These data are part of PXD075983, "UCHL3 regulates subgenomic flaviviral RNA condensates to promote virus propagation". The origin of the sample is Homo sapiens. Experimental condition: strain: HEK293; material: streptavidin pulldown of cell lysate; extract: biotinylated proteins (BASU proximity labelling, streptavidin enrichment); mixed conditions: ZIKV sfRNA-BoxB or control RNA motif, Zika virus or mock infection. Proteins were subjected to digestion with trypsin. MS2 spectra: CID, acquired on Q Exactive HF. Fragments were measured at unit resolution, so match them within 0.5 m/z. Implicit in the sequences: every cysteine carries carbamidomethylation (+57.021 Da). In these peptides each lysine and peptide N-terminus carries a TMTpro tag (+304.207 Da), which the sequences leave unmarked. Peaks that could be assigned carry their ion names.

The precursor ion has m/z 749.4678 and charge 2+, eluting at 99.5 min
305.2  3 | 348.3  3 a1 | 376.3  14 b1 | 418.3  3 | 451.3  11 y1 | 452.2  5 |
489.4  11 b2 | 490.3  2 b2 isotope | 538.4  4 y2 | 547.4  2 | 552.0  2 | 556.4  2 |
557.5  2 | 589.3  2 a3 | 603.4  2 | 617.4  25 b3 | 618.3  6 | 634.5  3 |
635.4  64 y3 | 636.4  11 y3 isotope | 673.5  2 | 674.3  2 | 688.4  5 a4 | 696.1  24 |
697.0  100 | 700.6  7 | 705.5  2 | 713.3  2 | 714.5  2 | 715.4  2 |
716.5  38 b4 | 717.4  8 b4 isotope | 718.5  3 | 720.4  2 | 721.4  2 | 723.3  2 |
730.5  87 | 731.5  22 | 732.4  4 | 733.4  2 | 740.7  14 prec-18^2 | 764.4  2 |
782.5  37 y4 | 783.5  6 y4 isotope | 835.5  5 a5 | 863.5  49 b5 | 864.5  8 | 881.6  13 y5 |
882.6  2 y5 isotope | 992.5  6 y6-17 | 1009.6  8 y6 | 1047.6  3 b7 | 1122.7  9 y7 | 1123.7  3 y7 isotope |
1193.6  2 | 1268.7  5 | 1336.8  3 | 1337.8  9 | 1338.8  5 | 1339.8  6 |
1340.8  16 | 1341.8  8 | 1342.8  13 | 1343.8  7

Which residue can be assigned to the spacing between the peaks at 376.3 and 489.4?
The step is 113.1; leucine or isoleucine (L/I) has residue mass 113.1 and matches it.

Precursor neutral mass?
Evaluating 2 × (m/z − 1.00728) gives 1496.921 Da.

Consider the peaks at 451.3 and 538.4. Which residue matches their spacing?
The gap equals 87.1 and corresponds to serine (S), which has a residue mass of 87.0.

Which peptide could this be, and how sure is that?
ALQVFPSK
Estimated probability: 99%